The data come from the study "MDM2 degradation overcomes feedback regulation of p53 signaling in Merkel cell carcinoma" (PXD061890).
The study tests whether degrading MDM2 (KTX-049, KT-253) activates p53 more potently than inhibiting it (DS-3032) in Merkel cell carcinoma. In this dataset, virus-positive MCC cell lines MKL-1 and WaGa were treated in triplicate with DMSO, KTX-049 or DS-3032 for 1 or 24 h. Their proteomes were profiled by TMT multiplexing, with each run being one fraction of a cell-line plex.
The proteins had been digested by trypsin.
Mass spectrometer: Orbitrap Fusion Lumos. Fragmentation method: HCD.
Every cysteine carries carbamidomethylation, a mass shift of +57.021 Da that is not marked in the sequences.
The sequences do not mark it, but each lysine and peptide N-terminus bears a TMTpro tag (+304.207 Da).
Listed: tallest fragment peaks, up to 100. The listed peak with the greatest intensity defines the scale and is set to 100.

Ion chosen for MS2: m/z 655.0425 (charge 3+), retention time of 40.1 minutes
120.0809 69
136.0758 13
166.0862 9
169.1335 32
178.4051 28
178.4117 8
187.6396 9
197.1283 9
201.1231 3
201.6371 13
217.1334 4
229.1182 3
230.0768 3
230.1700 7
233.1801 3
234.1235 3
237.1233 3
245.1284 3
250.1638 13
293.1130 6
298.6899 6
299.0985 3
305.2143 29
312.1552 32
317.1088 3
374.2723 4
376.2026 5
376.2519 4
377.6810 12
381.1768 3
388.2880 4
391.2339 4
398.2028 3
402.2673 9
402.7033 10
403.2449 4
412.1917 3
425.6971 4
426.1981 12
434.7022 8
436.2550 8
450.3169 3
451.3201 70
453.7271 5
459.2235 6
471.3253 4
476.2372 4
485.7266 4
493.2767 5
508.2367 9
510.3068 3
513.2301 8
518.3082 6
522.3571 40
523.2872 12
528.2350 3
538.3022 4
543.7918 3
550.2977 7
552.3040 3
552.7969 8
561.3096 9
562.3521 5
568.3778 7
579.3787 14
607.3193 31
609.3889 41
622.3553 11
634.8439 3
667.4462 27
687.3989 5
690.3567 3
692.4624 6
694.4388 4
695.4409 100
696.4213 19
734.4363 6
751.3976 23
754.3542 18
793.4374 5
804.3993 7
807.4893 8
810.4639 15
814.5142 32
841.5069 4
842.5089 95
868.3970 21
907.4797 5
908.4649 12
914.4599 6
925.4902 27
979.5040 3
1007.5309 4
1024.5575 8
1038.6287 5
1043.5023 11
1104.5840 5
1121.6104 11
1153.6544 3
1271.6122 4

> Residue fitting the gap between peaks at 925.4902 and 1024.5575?
Spacing 99.0673 -> valine (V), residue mass 99.0684.

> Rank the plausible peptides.
PPPVFPVDNSSAK
P(correct): 99%

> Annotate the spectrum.
120.0809 -> Imm-F | 169.1335 -> PV-CO internal | 197.1283 -> PV internal | 217.1334 -> FP-CO internal | 230.0768 -> DN internal | 245.1284 -> FP internal | 299.0985 -> DNS-H2O internal | 305.2143 -> cleaved tag | 312.1552 -> PVD internal | 317.1088 -> DNS internal | 374.2723 -> a_1 | 402.2673 -> b_1 | 426.1981 -> PVDN internal | 451.3201 -> y_1 | 459.2235 -> FPVD internal | 471.3253 -> a_2 | 513.2301 -> PVDNS internal | 522.3571 -> y_2 | 538.3022 -> PPVFP internal | 552.3040 -> y_8-H2O^2 | 552.7969 -> y_8-NH3^2 | 561.3096 -> y_8^2 | 568.3778 -> a_3 | 609.3889 -> y_3 | 634.8439 -> y_9^2 | 667.4462 -> a_4 | 695.4409 -> b_4 | 696.4213 -> y_4 | 793.4374 -> y_5-NH3 | 810.4639 -> y_5 | 814.5142 -> a_5 | 842.5089 -> b_5 | 907.4797 -> y_6-H2O | 908.4649 -> y_6-NH3 | 925.4902 -> y_6 | 1007.5309 -> y_7-NH3 | 1024.5575 -> y_7 | 1038.6287 -> b_7 | 1104.5840 -> y_8-NH3 | 1121.6104 -> y_8 | 1153.6544 -> b_8

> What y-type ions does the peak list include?
y1, y2, y3, y4, y5, y6, y7, y8 and y9.

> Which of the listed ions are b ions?
b1, b4, b5, b7 and b8.